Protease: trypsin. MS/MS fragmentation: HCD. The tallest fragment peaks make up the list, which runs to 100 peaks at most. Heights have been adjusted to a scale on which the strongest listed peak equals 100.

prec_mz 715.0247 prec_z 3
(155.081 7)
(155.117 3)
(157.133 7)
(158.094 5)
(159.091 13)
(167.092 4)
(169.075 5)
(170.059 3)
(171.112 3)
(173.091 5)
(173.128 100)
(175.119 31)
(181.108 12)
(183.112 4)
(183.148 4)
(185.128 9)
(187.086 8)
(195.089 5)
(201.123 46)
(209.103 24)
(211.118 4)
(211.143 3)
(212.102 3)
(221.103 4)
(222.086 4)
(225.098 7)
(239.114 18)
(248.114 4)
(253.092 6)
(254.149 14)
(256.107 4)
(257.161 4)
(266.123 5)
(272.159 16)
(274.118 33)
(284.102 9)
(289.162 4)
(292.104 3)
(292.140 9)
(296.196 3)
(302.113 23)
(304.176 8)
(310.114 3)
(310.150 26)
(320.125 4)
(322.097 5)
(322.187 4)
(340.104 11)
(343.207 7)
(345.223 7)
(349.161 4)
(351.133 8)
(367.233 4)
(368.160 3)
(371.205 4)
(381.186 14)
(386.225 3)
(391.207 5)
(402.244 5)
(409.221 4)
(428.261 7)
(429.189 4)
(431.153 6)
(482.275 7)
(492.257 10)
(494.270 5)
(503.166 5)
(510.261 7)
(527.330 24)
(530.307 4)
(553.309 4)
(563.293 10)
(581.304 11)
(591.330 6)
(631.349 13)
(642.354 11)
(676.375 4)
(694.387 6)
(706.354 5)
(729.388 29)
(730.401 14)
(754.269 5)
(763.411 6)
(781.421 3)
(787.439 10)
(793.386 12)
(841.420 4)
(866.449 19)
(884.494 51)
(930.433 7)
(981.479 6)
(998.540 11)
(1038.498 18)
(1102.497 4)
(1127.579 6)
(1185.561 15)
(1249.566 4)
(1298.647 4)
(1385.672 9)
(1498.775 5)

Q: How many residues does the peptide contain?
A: Number of residues: 20.

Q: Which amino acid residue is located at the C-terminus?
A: Arginine, symbol R.

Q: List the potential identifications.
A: TVATHALSIFGDHSDVM(ox)AVR (prob. 99%)

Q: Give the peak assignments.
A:
175.119	y1
345.223	y3
492.257	y4
591.330	y5
706.354	y6
793.386	y7
930.433	y8
1102.497	y10
1249.566	y11
201.123	b2
272.159	b3
510.261	b5
581.304	b6
694.387	b7
781.421	b8
391.207	b8^2
158.094	y1-NH3
257.161	y2-NH3
428.261	y4-CH4SO
527.330	y5-CH4SO
642.354	y6-CH4SO
729.388	y7-CH4SO
866.449	y8-CH4SO
981.479	y9-CH4SO
1038.498	y10-CH4SO
1185.561	y11-CH4SO
1298.647	y12-CH4SO
1385.672	y13-CH4SO
183.112	b2-H2O
254.149	b3-H2O
563.293	b6-H2O
676.375	b7-H2O
763.411	b8-H2O
173.128	a2
482.275	a5
553.309	a6
292.140	int. ATH-H2O
310.114	int. GDH
310.150	int. ATH
320.125	int. FGD
322.187	int. HAL
381.186	int. ATHA
409.221	int. VATH
Probably mixed in: DWENPGVTQLNR [z=2] - y2 289.162, b2 302.113, y3 402.244, b3 431.153, y4 530.307, y5 631.349, y7 787.439, y8 884.494, y9 998.540, y10 1127.579